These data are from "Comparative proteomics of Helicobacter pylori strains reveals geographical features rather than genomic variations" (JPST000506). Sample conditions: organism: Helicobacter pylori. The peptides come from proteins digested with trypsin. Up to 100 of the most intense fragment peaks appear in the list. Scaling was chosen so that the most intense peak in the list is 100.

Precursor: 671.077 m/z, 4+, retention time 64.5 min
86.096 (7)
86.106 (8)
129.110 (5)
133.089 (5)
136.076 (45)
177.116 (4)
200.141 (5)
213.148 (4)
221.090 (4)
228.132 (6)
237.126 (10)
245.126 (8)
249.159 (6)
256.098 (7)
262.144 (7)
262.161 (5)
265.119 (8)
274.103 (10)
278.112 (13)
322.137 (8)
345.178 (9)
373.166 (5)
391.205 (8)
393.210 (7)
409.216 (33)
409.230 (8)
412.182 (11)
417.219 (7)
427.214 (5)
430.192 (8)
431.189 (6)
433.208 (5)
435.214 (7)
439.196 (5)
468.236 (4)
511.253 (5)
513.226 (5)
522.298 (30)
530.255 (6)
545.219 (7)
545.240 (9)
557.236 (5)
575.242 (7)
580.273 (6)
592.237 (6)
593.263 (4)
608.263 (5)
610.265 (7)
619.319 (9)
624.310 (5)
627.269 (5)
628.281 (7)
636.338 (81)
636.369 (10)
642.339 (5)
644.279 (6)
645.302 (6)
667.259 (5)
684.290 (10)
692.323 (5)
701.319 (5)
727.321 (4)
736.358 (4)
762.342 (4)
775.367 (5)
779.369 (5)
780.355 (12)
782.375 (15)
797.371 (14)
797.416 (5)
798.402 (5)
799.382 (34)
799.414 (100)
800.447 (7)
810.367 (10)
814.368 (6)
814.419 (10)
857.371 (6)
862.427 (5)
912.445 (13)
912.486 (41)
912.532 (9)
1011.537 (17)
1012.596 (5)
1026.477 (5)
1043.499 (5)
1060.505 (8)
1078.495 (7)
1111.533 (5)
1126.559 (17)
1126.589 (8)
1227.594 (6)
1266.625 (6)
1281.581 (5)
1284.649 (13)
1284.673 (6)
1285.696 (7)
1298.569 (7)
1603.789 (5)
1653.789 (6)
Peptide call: STQNNVGLYTYGVGTDVLYNIFSR [99%]
Calculated mass: 2680.3133 Da
Bonds covered: 14 of 23
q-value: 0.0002
Order not shown by the fragments: S1-N4, V6-G7, Y9-T10, Y11-G12, G14-T15, F22-R24
Labelled peaks: 409.216 (y3); 522.298 (y4); 636.338 (y5); 799.414 (y6); 912.486 (y7); 1011.537 (y8); 1126.589 (y9); 1284.649 (y11); 1603.789 (y14); 431.189 (b4); 545.240 (b5); 701.319 (b7); 814.419 (b8); 1078.495 (b10); 1298.569 (b12); 245.126 (y2-NH3); 391.205 (y3-H2O); 619.319 (y5-NH3); 782.375 (y6-NH3); 1266.625 (y11-H2O); 627.269 (b6-NH3); 684.290 (b7-NH3); 797.371 (b8-NH3); 1060.505 (b10-H2O); 1281.581 (b12-NH3); 221.090 (YG internal); 228.132 (NI internal); 265.119 (YT internal); 274.103 (GTD internal); 278.112 (YN internal); 322.137 (TYG internal); 86.096 (imm L/I); 136.076 (imm Y)